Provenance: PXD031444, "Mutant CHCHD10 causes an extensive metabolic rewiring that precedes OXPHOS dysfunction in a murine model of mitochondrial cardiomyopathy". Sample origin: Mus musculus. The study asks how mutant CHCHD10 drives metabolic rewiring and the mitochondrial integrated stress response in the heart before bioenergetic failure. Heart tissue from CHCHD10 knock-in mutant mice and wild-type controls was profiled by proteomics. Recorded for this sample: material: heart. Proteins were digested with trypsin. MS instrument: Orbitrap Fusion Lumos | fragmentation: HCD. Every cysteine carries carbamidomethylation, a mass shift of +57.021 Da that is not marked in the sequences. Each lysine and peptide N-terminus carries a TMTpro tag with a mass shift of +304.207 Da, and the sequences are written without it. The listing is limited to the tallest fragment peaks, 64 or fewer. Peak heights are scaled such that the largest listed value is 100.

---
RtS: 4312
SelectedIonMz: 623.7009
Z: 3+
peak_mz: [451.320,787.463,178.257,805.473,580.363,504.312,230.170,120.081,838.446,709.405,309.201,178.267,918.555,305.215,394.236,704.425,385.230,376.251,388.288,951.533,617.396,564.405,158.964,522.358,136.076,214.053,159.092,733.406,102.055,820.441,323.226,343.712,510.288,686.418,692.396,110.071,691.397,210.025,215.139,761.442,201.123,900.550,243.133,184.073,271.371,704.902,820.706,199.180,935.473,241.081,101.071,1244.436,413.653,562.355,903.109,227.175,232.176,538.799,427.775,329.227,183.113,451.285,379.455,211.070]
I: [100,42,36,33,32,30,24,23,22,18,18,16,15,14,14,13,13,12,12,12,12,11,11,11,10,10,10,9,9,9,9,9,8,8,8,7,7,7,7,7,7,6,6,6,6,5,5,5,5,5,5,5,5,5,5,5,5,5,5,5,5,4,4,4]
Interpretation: AQLSTILEEEK
Confidence: confident, 99%
Chemical formula: C70[13C]14H143N15[15N]4O27
Monoisotopic mass: 1868.0752 Da
Mass error: +3.0 ppm
Matched intensity: 55%
Protein match: Focal adhesion kinase 1 (Ptk2, P34152)
Position in protein: 674-684
Protein's organism: Mus musculus
Order not fixed by the main ion series: none
Annotation: immonium Q (101.071); immonium E (102.055); int(LS-H2O) (183.113); int(IL-CO) (199.180); int(LS) (201.123); int(TI) (215.139); int(IL) (227.175); int(LE) (243.133); cleaved tag (305.215); b1 (376.251); y1 (451.320); b2 (504.312); y2-H2O (562.355); y2 (580.363); b3 (617.396); b4-H2O (686.418); y3-H2O (691.397); b4 (704.425); y3 (709.405); b5-H2O (787.463); b5 (805.473); y4-H2O (820.441); y4 (838.446); b6-H2O (900.550); b6 (918.555); y5 (951.533)